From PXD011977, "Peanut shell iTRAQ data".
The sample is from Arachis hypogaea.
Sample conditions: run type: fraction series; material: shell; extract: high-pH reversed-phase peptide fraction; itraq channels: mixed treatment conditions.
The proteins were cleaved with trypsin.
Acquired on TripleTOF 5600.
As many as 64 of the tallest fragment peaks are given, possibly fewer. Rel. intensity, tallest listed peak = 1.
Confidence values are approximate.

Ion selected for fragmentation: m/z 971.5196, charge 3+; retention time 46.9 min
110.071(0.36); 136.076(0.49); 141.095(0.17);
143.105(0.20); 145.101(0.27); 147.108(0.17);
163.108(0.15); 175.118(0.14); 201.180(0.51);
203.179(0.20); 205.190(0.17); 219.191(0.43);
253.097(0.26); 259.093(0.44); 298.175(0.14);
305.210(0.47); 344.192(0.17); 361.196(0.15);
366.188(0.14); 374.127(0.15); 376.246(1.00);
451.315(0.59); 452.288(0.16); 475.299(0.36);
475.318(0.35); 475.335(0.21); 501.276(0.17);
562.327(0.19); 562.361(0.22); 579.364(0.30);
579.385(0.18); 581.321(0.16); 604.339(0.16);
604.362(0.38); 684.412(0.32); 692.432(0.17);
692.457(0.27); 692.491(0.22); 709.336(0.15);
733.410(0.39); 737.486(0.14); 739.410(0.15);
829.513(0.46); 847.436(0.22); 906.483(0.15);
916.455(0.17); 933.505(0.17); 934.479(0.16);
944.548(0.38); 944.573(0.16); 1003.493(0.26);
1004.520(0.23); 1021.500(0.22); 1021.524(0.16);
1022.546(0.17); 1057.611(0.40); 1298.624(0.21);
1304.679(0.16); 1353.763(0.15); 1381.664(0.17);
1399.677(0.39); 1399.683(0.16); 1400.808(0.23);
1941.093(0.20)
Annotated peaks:
- y1 +K[iTRAQ8plex], 451.315
- y2 +Q, 579.385
- y3 +L, 692.457
- y4 +H, 829.513
- y5 +D, 944.548
- y6 +I, 1057.611
- y9 +TEL, 1400.808
- b1 +[iTRAQ8plex]-A, 376.246
- b2 +V, 475.318
- b3 +E, 604.362
- b4 +E, 733.410
- b6 +GG, 847.436
- b7 +S, 934.479
- b8 +S, 1021.500
- b10 +YN, 1298.624
- b11 +T, 1399.677
- y2-NH3, 562.361
- b7-H2O, 916.455
- b8-H2O, 1003.493
- b11-H2O, 1381.664
- a7, 906.483
- internal EE, 259.093
- immonium H, 110.071
- immonium Y, 136.076
- intact tag, 305.210
First choice: [iTRAQ8plex]-AVEEGGSSYNTLTELIDHLQK[iTRAQ8plex] (very high)
Mods: an iTRAQ 8-plex tag on the N-terminus and an iTRAQ 8-plex tag on K21 | Molecular formula: C113[13C]14H206N32[15N]2O43 | Error: -0.6 ppm | Intensity explained: 52% | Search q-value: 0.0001 | Protein: Glycosyltransferase (Ahy_B09g096031, A0A444XIE1) | Taxon: Arachis hypogaea | Precursor neutral mass: 2911.537 Da